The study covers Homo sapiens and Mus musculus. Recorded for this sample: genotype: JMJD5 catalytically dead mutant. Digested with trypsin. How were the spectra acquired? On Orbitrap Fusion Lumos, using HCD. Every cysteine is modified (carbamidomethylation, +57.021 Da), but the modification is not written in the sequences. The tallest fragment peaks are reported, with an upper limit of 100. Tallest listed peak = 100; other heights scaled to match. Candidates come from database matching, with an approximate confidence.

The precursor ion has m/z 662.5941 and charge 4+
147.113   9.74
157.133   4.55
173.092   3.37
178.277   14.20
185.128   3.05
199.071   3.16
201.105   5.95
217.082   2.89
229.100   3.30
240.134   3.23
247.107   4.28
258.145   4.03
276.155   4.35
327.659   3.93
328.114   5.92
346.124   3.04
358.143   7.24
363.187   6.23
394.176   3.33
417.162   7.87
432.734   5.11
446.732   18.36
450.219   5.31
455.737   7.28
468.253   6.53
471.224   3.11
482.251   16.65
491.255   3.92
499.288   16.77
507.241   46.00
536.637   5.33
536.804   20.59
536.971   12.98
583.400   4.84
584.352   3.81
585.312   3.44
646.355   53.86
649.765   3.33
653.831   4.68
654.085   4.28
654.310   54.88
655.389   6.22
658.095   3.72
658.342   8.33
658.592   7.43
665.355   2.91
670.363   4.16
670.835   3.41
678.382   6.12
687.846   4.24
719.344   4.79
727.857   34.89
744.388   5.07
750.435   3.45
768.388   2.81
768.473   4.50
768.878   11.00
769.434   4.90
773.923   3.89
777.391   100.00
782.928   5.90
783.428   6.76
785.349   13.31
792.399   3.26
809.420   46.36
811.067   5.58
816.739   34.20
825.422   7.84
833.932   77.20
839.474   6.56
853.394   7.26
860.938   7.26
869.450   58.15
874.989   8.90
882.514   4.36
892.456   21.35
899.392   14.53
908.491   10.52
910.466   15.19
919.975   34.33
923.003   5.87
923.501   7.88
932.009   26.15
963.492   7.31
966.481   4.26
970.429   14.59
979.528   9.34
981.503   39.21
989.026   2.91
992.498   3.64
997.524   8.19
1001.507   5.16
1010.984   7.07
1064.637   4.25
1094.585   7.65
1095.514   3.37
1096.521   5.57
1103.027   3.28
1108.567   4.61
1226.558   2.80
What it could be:
1. KQEIFYTAIVNRTIANMFGSSEK 99%
Modifications: none | Formula: C118H187N31O36S | Calculated mass: 2646.3476 Da | Error: -0.1 ppm | Explained intensity: 76% | Protein match: Lymphoid-specific helicase (HELLS, Q9NRZ9) | Protein's organism: Homo sapiens | Precursor neutral mass: 2646.347 Da
Peak annotations: y1 147.11; y2 276.16; y3 363.19; y4 450.22; y5 507.24; y6 654.31; y6++ 327.66; y7 785.35; y8 899.39; y9 970.43; y12++ 670.84; y13++ 727.86; y14++ 777.39; y15++ 833.93; y16++ 869.45; y17++ 919.98; y18++ 1001.51; b4 499.29; b5 646.36; b6 809.42; b7 910.47; b7++ 455.74; b8 981.50; b8++ 491.26; b9 1094.59; b13++ 782.93; b14++ 839.47; b15++ 874.99; b16++ 932.01; b17++ 997.52; b17+++ 665.36; y2-H2O 258.15; y3-H2O++ 173.09; y13-NH3++ 719.34; y14-H2O++ 768.39; y14-NH3++ 768.88; y15-NH3++ 825.42; y16-NH3++ 860.94; y18-H2O++ 992.50; b2-NH3 240.13; b6-NH3 792.40; b7-H2O 892.46; b7-H2O++ 446.73; b8-H2O 963.49; b8-H2O++ 482.25; b13-H2O++ 773.92; b16-H2O++ 923.00; b16-NH3++ 923.50; precursor-H2O++++ 658.10; precursor-NH3++++ 658.34; internal-AI-CO 157.13; internal-AI 185.13; internal-SE-H2O 199.07; internal-SE 217.08; precursor-NH3++++ isotope 658.59; b13++ isotope 783.43